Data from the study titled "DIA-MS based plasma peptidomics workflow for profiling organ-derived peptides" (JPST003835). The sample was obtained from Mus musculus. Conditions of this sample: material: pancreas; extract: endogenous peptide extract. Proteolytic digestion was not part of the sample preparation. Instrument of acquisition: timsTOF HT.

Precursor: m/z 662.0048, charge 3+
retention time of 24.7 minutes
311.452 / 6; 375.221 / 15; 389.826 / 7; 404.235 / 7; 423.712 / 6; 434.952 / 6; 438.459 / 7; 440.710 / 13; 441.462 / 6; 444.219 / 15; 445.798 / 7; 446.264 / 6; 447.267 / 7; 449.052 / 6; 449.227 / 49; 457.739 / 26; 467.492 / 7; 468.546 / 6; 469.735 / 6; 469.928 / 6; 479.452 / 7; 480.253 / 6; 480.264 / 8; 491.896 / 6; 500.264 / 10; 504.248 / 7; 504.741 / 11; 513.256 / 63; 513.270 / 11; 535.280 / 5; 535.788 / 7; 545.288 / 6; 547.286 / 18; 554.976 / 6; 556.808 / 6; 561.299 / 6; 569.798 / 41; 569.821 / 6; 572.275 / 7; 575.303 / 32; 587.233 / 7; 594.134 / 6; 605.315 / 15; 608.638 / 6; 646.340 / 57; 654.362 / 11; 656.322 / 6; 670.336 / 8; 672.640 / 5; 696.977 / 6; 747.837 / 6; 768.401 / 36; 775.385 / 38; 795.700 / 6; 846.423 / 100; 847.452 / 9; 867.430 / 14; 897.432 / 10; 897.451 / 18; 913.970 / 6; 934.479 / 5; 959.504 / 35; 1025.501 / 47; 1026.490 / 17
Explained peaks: 375.221 = y3; 446.264 = y4; 575.303 = y5; 646.340 = y6; 775.385 = y7; 846.423 = y8; 423.712 = y8²⁺; 959.504 = y9; 480.253 = y9²⁺; 444.219 = b4; 654.362 = b6; 768.401 = b7; 897.451 = b8; 449.227 = b8²⁺; 1025.501 = b9; 513.256 = b9²⁺; 569.798 = b10²⁺; 605.315 = b11²⁺; 535.280 = y10-H2O²⁺; 440.710 = b8-NH3²⁺; 504.248 = b9-H2O²⁺; 504.741 = b9-NH3²⁺; 656.322 = parent-NH3³⁺
Suggested sequence: SAERPLNEQIAEAEADKI
Assignment confidence: firm
Next best: none
Modified residues: none
Monoisotopic mass: 1982.9909 Da
Error: +0.8 ppm
Share of listed intensity explained: 66%
Backbone bonds with an ion: 11 of 17
Neutral mass: 1982.993 Da
Order taken from the database: S1-R4, P5-L6, D16-I18